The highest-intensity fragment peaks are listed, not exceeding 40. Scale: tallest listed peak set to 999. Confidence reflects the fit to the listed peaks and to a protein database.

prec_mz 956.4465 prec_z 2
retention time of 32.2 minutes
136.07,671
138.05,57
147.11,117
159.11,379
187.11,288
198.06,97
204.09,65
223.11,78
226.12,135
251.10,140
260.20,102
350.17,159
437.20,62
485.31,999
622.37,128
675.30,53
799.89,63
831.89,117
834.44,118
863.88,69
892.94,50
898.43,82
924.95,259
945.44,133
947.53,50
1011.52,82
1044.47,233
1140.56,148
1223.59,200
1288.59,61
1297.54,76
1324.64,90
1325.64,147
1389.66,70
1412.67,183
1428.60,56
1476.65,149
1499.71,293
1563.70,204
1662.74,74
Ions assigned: y1 = 147.11, a2 = 159.11, b2 = 187.11, y2 = 260.20, b3 = 350.17, b4 = 437.20, y4 = 485.31, y5 = 622.37, y7-CH4SO = 834.44, y7 = 898.43, y8-CH4SO = 947.53, y8 = 1011.52, y9 = 1140.56
Candidate sequences: {"SVYSSTM(+15.99)ELM(+15.99)EHPQIK": 0.99}
Mods: oxidation on M7 and oxidation on M10
Share of listed intensity explained: 42%
Bonds covered: 10 of 15
Measured neutral mass: 1910.878 Da

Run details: The sample is from Sordaria macrospora. Sample conditions: strain: R19027 (wild type); genotype: wild type; genome: PRJNA391581; material: mycelium; time: 7 days; medium: BMM liquid medium; method: trypsin digestion, pH 8. Proteins were cut into peptides with trypsin.